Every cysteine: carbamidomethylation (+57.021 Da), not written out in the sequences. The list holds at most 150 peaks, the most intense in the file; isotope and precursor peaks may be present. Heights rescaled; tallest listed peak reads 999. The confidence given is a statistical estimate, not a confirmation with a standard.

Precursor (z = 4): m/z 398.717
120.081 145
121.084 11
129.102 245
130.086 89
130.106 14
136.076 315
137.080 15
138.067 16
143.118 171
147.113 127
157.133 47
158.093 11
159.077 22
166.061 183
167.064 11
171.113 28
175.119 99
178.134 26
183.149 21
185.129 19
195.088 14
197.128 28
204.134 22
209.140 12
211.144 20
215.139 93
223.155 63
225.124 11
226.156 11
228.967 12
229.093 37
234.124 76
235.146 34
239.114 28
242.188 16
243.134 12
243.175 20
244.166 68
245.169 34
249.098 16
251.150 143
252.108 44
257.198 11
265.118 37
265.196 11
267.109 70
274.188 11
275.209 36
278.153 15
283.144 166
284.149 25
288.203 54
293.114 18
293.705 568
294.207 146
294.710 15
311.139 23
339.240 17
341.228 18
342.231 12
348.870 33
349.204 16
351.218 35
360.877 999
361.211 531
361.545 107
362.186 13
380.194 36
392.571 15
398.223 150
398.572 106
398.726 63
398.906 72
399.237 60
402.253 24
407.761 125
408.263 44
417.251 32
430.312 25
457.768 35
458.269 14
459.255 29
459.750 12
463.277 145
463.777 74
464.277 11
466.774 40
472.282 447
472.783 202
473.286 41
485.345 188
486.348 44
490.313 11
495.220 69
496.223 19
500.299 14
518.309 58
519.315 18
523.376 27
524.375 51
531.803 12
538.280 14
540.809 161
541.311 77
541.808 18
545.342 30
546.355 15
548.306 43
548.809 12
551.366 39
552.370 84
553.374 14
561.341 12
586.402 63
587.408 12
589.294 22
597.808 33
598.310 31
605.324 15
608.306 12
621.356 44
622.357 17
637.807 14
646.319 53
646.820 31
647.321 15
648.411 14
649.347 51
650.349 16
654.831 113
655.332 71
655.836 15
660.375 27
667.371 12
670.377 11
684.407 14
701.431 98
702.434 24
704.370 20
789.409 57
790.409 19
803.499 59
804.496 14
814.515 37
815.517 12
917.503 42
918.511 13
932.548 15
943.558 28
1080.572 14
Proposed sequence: LAVNNYKEDKELR (strong, 90%)
PTMs: none; Molecular formula: C69H114N20O23; Calculated monoisotopic mass: 1590.8366 Da; Explained intensity: 14%; Bond coverage: 11 of 12; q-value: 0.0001; Measured neutral mass: 1590.839 Da; Order not shown by the fragments: L1-A2
Fragment matches:
136.076  Imm-Y
137.080  Imm-Y iso1
157.133  a2
158.093  y1-NH3
175.119  y1
185.129  b2
288.203  y2
399.237  y3-H2O
417.251  y3
459.255  y7²⁺
545.342  y4
589.294  y9-NH3²⁺
597.808  y9²⁺
598.310  y9²⁺ iso1
646.319  y10-NH3²⁺
646.820  y10-NH3²⁺ iso1
647.321  y10-NH3²⁺ iso2
654.831  y10²⁺
655.332  y10²⁺ iso1
655.836  y10²⁺ iso2
660.375  y5
704.370  y11²⁺
789.409  y6
790.409  y6 iso1
917.503  y7
918.511  y7 iso1
1080.572  y8

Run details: Sample conditions: organism: Metallosphaera javensis; material: whole cells; treatment: none (host monoculture). The proteins had been digested by trypsin. Fragmentation by HCD; spectra measured on Orbitrap Exploris 480.